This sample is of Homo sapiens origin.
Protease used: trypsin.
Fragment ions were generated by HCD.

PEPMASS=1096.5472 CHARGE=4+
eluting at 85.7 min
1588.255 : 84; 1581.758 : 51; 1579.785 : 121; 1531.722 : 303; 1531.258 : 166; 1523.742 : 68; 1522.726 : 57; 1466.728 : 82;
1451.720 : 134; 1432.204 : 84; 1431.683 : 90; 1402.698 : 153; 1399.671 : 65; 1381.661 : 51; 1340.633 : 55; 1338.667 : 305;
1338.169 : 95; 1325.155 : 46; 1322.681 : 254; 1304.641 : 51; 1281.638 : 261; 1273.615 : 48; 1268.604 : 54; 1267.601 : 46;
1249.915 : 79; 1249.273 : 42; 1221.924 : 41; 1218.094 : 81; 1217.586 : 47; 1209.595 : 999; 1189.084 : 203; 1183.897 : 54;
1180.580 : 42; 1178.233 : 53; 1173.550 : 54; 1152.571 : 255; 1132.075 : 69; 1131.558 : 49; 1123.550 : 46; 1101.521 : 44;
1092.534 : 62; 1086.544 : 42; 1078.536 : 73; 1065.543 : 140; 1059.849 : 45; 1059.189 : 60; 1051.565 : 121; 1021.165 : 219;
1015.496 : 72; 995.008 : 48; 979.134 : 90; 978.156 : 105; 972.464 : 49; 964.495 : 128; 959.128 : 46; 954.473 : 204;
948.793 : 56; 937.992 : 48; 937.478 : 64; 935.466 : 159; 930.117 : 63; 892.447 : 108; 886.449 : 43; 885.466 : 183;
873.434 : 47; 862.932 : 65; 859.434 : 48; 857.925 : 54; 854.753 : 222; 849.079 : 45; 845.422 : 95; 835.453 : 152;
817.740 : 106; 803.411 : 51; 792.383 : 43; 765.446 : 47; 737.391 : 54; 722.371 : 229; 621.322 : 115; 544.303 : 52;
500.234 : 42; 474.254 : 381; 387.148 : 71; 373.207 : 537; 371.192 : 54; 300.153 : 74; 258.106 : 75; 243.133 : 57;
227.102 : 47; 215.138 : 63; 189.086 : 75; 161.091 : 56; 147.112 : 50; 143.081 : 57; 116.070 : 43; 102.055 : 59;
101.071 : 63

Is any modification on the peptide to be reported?
Yes, specifically carbamidomethylation on C20.

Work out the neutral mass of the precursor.
4382.160 Da, found by subtracting 1.00728 from the m/z and multiplying the difference by 4.

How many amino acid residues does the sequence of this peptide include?
The peptide is 40 residues long.

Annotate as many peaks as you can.
147.112 (y1 +K) | 373.207 (y3 +PE) | 474.254 (y4 +T) | 621.322 (y5 +F) | 722.371 (y6 +T) | 835.453 (y7 +I) | 964.495 (y8 +E) | 1065.543 (y9 +T) | 1152.571 (y10 +S) | 1209.595 (y11 +G) | 1322.681 (y12 +I) | 1451.720 (y13 +E) | 1579.785 (y15 +GA) | 189.086 (b2 +ST) | 544.303 (b10++) | 737.391 (b14++) | 995.008 (b18++) | 1051.565 (b19++ +L) | 1131.558 (b20++ +C[+57.0215]) | 1189.084 (b21++ +D) | 1217.586 (b22++ +G) | 1281.638 (b23++ +Q) | 854.753 (b23+++) | 1338.169 (b24++ +L) | 892.447 (b24+++) | 1402.698 (b25++ +E) | 935.466 (b25+++) | 954.473 (b26+++ +G) | 1466.728 (b27++ +A) | 978.156 (b27+++) | 1531.258 (b28++ +E) | 1021.165 (b28+++) | 1381.661 (y25-NH3++) | 1180.580 (b21-NH3++) | 1522.726 (b28-NH3++) | 161.091 (a2) | 215.138 (int IT) | 227.102 (int PE) | 243.133 (int LE) | 258.106 (int EGA) | 300.153 (int GLE) | 371.192 (int QLE) | 387.148 (int EGAE) | 101.071 (imm. Q) | 102.055 (imm. E) | 1218.094 (b22++ iso1)

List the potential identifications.
STPGLRPQHLSGLEMIRDLC[+57.0215]DGQLEGAEIGSTEITFTPEK
Match confidence: confident

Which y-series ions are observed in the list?
y1, y3, y4, y5, y6, y7, y8, y9, y10, y11, y12, y13 and y15.

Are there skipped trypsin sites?
No cut occurred after R17, so the count is 1.

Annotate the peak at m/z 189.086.
m/z 189.086 is due to b2, that is, the first 2 residues (ST), charge 1+.

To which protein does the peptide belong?
RNA 3'-terminal phosphate cyclase (RTCA, O00442), residues 44 to 83.